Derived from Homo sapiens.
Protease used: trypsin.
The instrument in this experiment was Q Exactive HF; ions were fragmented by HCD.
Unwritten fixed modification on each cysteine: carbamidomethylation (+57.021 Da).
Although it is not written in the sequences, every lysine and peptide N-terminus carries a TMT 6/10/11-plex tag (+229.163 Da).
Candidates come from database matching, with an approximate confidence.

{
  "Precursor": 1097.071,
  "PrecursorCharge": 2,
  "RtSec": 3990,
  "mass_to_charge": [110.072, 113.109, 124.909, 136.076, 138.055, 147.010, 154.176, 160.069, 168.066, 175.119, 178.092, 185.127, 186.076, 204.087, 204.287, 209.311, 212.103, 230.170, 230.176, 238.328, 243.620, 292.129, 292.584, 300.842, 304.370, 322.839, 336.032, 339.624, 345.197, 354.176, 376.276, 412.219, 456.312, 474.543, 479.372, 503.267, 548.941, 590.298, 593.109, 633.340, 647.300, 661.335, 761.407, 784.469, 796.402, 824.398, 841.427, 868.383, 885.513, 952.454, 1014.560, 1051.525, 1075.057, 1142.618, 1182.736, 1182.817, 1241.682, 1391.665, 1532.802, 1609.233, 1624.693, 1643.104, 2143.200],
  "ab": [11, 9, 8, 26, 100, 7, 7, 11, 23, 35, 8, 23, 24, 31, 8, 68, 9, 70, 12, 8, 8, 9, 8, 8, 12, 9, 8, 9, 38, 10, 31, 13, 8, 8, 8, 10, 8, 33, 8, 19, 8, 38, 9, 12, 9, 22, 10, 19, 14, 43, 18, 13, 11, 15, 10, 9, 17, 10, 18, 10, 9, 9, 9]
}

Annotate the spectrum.
175.119 → y1 +R
784.469 → y7
885.513 → y8 +T
1014.560 → y9 +E
1142.618 → y10 +Q
1241.682 → y11 +V
1532.802 → y13 +YQ
345.197 → b1 +D
503.267 → b3 +GT
590.298 → b4 +S
661.335 → b5 +A
824.398 → b6 +Y
952.454 → b7 +Q
1051.525 → b8 +V
1391.665 → b11-H2O
633.340 → a5
796.402 → a6
412.219 → int. PVSQ
136.076 → Imm-Y
230.170 → tag ion

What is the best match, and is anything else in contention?
DGTSAYQVQETPVSQVVR (confident)

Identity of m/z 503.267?
Peak m/z 503.267 -> b3: the first 3 residues (DGT), charge 1+.

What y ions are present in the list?
y1, y7, y8, y9, y10, y11 and y13.